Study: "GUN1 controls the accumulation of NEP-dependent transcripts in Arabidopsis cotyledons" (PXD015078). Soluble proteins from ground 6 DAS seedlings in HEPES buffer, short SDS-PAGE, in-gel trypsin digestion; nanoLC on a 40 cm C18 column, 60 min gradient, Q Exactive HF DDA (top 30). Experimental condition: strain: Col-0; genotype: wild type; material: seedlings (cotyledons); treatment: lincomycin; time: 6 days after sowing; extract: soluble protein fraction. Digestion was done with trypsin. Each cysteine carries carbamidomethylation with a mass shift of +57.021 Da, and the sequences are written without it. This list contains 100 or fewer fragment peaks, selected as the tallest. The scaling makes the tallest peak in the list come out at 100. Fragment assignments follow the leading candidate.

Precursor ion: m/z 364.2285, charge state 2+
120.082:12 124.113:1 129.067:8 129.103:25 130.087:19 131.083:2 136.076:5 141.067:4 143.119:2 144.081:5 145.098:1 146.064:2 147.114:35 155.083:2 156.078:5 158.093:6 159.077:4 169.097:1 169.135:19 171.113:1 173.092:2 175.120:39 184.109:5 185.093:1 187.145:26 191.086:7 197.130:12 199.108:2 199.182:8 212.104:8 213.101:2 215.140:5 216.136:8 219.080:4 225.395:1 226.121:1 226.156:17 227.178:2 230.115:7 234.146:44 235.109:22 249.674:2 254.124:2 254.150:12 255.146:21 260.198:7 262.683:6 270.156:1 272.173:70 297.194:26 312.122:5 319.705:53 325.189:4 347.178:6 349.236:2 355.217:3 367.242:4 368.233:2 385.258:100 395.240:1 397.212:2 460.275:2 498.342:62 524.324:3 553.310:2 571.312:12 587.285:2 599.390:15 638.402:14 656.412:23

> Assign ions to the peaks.
385.258 is y3+; 272.173 is y2+; 498.342 is y4+; 319.705 is y6-H2O++; 175.120 is y1+; 187.145 is int TI-CO; 656.412 is y6+; 255.146 is y2-NH3+; 599.390 is y5+; 638.402 is y6-H2O+; 197.130 is int TI-H2O; 212.104 is b3-H2O+; 199.182 is int II-CO; 129.067 is b2+; 230.115 is b3+; 158.093 is y1-NH3+; 215.140 is int TI; 159.077 is int GT; 141.067 is int GT-H2O; 325.189 is b4-H2O+; 249.674 is y4++; 227.178 is int II; 131.083 is int GT-CO; 368.233 is y3-NH3+

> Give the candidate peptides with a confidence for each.
1. AGTIIPR [0.99]

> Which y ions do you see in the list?
y1, y2, y3, y4, y5 and y6.

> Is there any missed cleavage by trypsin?
None present.